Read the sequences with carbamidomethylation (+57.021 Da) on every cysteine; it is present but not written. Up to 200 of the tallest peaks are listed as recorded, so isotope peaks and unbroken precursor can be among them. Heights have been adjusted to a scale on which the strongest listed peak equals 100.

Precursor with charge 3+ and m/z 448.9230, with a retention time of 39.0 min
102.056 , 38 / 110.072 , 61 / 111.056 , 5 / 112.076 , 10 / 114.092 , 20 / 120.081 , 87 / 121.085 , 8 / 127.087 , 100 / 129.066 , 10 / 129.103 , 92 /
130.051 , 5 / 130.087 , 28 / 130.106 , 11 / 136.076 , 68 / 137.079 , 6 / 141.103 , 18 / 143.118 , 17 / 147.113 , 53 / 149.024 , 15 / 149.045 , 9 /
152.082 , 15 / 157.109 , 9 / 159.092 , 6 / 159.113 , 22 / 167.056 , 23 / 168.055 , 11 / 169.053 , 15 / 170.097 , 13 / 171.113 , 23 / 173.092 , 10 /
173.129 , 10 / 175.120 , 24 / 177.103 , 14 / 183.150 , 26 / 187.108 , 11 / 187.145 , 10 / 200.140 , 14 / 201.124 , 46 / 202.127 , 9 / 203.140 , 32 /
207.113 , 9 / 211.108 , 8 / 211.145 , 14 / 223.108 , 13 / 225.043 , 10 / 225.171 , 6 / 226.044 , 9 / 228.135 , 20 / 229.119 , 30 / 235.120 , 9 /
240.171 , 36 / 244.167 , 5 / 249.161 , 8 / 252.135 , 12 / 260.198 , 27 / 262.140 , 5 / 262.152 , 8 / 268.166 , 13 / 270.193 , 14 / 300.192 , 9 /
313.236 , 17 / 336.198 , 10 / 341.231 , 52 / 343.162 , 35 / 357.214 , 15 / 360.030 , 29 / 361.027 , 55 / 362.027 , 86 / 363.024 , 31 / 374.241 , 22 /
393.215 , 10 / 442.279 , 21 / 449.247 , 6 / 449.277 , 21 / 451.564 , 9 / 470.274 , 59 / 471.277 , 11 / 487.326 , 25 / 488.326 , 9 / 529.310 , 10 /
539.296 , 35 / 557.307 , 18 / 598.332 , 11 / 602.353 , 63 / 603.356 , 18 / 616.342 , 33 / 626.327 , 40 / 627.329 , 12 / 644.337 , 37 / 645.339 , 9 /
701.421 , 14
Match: RLAESSVDLNLK
Confidence in the match: 99%
Modifications: none
Theoretical neutral mass: 1343.7409 Da
Precursor error: +4.7 ppm
Share of listed intensity explained: 44%
Bonds covered: 10 of 11
Species: Equus caballus
Measured neutral mass: 1343.747 Da
Stretches of unproven order: R1-L2
Annotation: 102.056 [imm E] | 127.087 [b2-17(2+)] | 129.103 [y1-18] | 130.087 [y1-17] | 130.106 [y1-18+i] | 147.113 [y1] | 244.167 [y4(2+)] | 260.198 [y2] | 270.193 [b2] | 313.236 [a3] | 341.231 [b3] | 343.162 [int DLN] | 357.214 [y3-17] | 374.241 [y3] | 442.279 [a4] | 470.274 [b4] | 471.277 [b4+i] | 487.326 [y4] | 488.326 [y4+i] | 529.310 [a5] | 539.296 [b5-18] | 557.307 [b5] | 602.353 [y5] | 603.356 [y5+i] | 616.342 [a6] | 626.327 [b6-18] | 627.329 [b6-18+i] | 644.337 [b6] | 645.339 [b6+i] | 701.421 [y6]

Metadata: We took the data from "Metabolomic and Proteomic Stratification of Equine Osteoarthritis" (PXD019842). Taxonomy: Equus caballus. The sample: material: synovial fluid; extract: ProteoMiner depleted. The digesting enzyme was trypsin. Source instrument: Q Exactive.